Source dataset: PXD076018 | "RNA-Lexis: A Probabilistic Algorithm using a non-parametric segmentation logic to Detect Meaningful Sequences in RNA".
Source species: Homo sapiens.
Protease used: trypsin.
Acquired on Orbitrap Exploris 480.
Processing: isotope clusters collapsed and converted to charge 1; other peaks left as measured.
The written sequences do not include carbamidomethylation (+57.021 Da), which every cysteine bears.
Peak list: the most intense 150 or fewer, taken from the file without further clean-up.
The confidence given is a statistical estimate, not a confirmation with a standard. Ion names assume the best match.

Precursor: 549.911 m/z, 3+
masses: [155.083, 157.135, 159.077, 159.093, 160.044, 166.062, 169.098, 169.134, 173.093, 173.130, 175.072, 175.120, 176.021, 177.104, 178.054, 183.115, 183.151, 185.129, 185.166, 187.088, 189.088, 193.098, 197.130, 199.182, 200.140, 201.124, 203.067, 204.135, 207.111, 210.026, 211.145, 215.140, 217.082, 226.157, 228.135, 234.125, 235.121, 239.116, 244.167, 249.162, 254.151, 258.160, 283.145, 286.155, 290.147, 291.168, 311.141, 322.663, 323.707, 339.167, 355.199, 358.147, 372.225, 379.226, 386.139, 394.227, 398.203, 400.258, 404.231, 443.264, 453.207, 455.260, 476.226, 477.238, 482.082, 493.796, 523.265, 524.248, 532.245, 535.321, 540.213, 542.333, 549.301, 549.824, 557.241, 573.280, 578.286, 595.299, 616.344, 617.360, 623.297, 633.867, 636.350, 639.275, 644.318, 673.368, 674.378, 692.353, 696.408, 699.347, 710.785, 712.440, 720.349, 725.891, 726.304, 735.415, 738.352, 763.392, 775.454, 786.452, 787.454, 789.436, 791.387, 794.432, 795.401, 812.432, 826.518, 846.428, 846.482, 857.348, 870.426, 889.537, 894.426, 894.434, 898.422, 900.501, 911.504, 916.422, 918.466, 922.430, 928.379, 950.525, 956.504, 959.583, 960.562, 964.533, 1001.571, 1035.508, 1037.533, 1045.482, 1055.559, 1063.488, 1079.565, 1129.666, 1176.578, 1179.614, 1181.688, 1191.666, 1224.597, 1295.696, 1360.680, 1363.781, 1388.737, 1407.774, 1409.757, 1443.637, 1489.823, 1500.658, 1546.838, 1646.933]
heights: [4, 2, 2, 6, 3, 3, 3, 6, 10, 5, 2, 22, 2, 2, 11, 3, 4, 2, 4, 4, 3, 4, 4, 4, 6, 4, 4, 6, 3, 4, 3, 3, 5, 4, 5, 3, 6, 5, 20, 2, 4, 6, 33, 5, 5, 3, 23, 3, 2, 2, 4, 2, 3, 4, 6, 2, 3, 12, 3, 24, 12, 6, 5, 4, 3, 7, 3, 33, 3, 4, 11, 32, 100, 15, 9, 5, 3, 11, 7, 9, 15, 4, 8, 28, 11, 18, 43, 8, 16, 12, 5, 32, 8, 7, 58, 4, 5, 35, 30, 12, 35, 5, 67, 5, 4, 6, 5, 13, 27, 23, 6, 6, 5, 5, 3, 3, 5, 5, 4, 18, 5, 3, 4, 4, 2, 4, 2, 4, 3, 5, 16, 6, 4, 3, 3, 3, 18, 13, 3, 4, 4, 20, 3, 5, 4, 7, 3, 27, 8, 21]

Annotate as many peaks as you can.
175.120 y(1); 290.147 y(2); 453.207 y(3); 524.248 y(4); 639.275 y(5); 726.304 y(6); 857.348 y(7); 928.379 y(8); 1443.637 y(12); 1500.658 y(13); 476.226 b(4); 623.297 b(5); 720.349 b(6); 791.387 b(7); 922.430 b(8); 187.088 b(2)-H2O; 177.104 a(2); 595.299 a(5); 692.353 a(6); 763.392 a(7); 894.434 a(8)

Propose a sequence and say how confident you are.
{"FGDRFPAMSDAYDR": "99%"}

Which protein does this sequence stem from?
Purine nucleoside phosphorylase (PNP, P00491), residues 155 to 168.